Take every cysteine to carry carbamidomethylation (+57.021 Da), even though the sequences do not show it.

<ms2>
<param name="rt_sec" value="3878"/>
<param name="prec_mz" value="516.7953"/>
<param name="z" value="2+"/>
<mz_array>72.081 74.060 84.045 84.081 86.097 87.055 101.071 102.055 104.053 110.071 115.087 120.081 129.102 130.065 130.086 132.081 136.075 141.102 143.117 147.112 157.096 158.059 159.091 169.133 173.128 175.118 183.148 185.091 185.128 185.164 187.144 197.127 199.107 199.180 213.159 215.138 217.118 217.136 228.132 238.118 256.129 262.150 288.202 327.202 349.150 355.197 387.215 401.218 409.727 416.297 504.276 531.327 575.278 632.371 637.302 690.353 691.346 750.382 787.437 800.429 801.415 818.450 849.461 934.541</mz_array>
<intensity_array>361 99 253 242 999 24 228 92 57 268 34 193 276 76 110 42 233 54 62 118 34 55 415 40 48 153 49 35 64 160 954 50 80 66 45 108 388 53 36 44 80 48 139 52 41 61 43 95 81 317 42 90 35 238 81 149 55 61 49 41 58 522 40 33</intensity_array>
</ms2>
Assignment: TLWTDLRK
Confidence: high
Mods: none
Elemental formula: C47H77N13O13
Calculated monoisotopic mass: 1031.5764 Da
Matched intensity: 52%
Neutral mass: 1031.576 Da
Residues the ladder does not order: T1-L2, L6-R7
Assigned peaks: 74.060 -> a1, 84.081 -> imm. K-NH3, 86.097 -> imm. L/I, 129.102 -> y1-H2O, 130.086 -> y1-NH3, 147.112 -> y1, 159.091 -> imm. W, 187.144 -> a2, 197.127 -> b2-H2O, 215.138 -> b2, 401.218 -> b3, 409.727 -> y6^2, 416.297 -> y3, 531.327 -> y4, 632.371 -> y5, 818.450 -> y6

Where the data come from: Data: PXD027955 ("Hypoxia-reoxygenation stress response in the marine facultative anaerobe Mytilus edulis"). Sample source (organism): Mytilus edulis. Recorded for this sample: material: digestive gland mitochondria; extract: phosphoprotein enrichment; treatment: hypoxia-reoxygenation (10 min anoxia, 15 min reoxygenation). Protein cleavage by trypsin. Measurements were performed with Q Exactive as the instrument.